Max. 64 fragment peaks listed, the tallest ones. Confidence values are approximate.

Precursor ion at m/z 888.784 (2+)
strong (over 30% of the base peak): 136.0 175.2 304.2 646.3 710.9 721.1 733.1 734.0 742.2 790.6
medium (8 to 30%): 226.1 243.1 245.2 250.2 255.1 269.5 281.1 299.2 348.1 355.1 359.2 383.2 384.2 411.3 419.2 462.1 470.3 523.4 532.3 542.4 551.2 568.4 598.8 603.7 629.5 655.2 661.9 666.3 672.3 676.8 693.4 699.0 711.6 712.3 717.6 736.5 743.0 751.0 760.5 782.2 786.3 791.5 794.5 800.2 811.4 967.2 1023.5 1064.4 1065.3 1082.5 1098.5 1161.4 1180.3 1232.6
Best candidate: no confident match
Precursor neutral mass: 1775.553 Da

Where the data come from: Sample organism: Mus musculus. The instrument used was Orbitrap Fusion Lumos. Low-resolution MS/MS; allow 0.5 m/z on fragment masses.